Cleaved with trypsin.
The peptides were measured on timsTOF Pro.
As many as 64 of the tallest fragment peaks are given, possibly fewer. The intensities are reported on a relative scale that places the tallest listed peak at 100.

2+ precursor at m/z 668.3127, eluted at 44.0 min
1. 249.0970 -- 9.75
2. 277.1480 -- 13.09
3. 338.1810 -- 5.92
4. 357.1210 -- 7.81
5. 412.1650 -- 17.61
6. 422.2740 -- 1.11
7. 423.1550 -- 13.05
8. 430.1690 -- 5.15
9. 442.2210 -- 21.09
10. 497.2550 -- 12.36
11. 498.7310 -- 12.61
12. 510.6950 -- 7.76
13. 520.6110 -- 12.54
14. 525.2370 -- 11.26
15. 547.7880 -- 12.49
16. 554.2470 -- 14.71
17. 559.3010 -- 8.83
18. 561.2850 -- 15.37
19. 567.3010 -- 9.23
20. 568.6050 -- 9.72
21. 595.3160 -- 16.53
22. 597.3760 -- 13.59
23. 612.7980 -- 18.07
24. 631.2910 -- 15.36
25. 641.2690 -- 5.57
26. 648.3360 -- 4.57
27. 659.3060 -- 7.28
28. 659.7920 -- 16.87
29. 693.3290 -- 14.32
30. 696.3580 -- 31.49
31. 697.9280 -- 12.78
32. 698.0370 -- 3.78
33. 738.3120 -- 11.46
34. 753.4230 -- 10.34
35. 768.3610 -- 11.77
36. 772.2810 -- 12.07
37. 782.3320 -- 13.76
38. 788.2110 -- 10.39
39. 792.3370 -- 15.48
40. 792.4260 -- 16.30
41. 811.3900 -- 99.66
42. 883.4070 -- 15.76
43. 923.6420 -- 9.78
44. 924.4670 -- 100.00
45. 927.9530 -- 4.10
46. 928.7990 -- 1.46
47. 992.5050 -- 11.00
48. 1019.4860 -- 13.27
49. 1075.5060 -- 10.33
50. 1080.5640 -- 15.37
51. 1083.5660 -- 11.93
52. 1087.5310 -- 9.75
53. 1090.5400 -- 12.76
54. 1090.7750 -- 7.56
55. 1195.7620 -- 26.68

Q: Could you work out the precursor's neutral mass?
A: Take the m/z, subtract 1.00728, multiply what remains by 2, and you get 1334.611 Da.

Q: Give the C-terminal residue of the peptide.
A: Arginine, written R.

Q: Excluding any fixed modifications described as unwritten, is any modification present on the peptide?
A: Yes, the following: cyclisation to pyroglutamate on the N-terminus.

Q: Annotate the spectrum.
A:
338.1810: y2 +YR
595.3160: y5 +SVA
696.3580: y6 +T
811.3900: y7 +D
924.4670: y8 +L
1087.5310: y9 +Y
612.7980: y10^2 +H
249.0970: b2 +(-17.03)-QH
412.1650: b3 +Y
525.2370: b4 +L
659.3060: precursor-18^2
659.7920: precursor-17^2

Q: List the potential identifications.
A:
1. (-17.03)-QHYLDTSVAYR, 99%

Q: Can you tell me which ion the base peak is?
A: The peak at m/z 924.4670 is assigned to y8, which represents the last 8 residues (LDTSVAYR), charge 1+.